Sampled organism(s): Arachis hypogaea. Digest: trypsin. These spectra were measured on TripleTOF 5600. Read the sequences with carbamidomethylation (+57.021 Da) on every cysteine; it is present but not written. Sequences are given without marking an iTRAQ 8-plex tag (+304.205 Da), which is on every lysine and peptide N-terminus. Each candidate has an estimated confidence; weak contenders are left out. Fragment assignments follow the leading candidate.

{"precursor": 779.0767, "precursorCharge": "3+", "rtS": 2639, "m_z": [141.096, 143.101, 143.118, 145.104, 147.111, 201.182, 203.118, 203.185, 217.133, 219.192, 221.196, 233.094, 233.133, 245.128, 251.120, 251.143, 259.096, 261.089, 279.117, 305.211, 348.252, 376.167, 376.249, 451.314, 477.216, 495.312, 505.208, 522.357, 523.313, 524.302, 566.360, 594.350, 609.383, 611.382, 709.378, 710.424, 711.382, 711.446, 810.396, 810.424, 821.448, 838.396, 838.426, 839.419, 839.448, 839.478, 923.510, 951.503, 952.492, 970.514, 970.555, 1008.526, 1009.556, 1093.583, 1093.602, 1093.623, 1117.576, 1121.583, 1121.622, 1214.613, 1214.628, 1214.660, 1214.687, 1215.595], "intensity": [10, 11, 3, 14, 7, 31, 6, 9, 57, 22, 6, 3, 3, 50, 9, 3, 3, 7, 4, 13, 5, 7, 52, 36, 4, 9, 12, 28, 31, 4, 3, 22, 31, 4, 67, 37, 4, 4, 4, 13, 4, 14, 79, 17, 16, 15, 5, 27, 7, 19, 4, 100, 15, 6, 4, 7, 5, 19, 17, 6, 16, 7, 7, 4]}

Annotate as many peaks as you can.
mz,ion
451.314,y1 +K
522.357,y2 +A
609.383,y3 +S
710.424,y4 +T
839.478,y5 +E
970.514,y6 +M
1117.576,y7 +F
1214.628,y8 +P
376.249,b1 +A
523.313,b2 +F
594.350,b3 +A
709.378,b4 +D
838.426,b5 +E
951.503,b6 +I
1008.526,b7 +G
1121.622,b8 +I
821.448,y5-H2O
952.492,y6-H2O
348.252,a1
495.312,a2
566.360,a3
810.424,a5
923.510,a6
217.133,int. PF-CO
233.094,int. ME-CO
245.128,int. PF
251.120,int. FM-CO
261.089,int. ME
279.117,int. FM
376.167,int. PFM
505.208,int. PFME
305.211,whole tag

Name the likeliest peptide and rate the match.
AFADEIGIPFMETSAK (prob. 99%)

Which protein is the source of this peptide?
Ras-related protein (Ahy_A09g045975, A0A445BNK4), residues 138 to 153 (not unique: other genes encoding it, 4).